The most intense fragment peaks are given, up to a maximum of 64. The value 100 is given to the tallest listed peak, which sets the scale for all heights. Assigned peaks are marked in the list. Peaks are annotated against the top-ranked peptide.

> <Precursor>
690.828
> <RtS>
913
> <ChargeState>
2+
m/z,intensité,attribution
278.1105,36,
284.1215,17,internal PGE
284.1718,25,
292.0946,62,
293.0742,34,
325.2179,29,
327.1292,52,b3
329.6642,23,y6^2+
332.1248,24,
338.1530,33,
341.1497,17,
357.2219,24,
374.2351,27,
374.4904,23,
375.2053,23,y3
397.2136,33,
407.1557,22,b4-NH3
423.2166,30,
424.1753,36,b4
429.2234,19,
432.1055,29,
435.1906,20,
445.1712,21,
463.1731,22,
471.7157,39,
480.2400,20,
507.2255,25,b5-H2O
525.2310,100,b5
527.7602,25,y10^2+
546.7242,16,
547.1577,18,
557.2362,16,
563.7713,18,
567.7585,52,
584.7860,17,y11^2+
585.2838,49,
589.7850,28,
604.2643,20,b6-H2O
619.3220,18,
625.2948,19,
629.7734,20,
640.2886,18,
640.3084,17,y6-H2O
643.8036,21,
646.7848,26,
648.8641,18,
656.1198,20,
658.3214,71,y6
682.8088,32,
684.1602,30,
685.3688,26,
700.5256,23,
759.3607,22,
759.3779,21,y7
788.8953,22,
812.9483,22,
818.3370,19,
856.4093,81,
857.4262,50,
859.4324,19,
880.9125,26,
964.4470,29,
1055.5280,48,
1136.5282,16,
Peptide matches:
1. DPNPTPTPGEPMK, confident, 99%
PTMs: none; Monoisotopic mass: 1379.6391 Da; Organism: Cicer arietinum; Measured neutral mass: 1379.641 Da; Termini: one end was not made by the enzyme

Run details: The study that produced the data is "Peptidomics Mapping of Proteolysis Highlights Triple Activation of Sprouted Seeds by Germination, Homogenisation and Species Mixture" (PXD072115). The study examines how germination, homogenisation of sprouts and co-incubation of homogenates from different species enhance proteolysis of seed proteins. Peptides released from chickpea, lentil, mung bean and broccoli were profiled in soaked seeds, sprouted seeds, and homogenised sprouts incubated alone or mixed with other species. The experiment used timsTOF Pro as its mass spectrometer.